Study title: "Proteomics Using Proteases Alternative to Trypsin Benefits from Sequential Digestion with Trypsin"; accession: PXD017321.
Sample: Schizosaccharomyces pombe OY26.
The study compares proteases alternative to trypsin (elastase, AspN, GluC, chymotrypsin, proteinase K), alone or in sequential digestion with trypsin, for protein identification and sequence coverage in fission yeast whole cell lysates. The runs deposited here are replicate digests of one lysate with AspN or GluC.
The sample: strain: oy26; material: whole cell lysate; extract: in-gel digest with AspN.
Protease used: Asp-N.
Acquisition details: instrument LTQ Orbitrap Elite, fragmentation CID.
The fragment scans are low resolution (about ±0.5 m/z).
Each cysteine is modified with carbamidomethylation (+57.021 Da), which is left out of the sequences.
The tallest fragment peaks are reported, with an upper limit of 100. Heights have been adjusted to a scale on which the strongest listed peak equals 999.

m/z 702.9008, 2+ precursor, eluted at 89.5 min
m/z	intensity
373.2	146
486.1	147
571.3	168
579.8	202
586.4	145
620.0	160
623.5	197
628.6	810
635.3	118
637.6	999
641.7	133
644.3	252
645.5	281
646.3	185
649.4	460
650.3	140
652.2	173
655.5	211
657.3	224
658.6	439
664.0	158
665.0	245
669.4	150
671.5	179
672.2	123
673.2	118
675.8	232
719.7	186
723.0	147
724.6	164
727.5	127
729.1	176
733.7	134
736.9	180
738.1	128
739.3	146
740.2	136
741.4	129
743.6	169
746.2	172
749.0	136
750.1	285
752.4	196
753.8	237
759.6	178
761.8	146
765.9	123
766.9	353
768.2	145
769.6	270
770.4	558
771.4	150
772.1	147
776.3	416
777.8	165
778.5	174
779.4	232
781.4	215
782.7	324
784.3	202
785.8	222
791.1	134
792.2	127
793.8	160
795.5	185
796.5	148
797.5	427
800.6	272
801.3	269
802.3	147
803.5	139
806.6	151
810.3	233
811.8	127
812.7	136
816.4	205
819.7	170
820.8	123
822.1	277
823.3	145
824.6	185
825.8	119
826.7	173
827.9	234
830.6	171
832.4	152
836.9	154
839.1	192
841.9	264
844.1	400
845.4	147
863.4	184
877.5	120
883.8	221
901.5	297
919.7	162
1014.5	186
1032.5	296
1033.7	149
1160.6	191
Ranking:
#1 DTSSLAKESLKLL	fair
#2 LMESRSQSLKIL	speculative
More than one sequence is compatible with the scan.
Peak labels under the best match:
830.6,y7
832.4,b8
1032.5,b10
1160.6,b11
637.6,b12^2+
373.2,b4-H2O or y3
486.1,b5-H2O or y4
901.5,y8 or b9-H2O
1014.5,b10-H2O or y9